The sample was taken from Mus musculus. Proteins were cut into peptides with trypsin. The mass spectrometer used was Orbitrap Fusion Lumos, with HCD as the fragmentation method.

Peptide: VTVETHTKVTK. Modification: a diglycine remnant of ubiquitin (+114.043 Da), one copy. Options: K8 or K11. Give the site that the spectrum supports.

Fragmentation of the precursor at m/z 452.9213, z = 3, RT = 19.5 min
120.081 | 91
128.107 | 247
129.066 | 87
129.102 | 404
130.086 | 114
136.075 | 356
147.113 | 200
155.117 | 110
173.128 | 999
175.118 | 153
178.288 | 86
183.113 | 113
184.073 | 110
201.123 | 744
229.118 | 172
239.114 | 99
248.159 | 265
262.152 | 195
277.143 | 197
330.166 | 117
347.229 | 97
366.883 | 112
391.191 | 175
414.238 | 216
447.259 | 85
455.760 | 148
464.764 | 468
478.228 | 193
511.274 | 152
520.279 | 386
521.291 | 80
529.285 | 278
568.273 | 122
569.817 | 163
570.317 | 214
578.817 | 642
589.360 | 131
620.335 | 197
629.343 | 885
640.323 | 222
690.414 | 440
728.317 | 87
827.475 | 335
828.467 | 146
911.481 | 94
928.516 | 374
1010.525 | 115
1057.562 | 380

Putting the modification on K8 matches y1 at 147.113, y2 at 248.159 and b8 at 1010.525; putting it on K11 does not. Position of the modification: K8. Written out: VTVETHTK[GG]VTK.

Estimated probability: 0.99
Ion assignments:
129.102	y1-H2O
130.086	y1-NH3
147.113	y1
173.128	a2
183.113	b2-H2O
201.123	b2
229.118	int VE
239.114	int TH
248.159	y2
330.166	int TVE
347.229	y3
414.238	y6(2+)
455.760	y7-H2O(2+)
464.764	y7(2+)
520.279	y8-H2O(2+)
529.285	y8(2+)
569.817	y9-H2O(2+)
570.317	y9-H2O(2+)+i
578.817	y9(2+)
589.360	y4
620.335	y10-H2O(2+)
629.343	y10(2+)
690.414	y5
827.475	y6
928.516	y7
1010.525	b8
1057.562	y8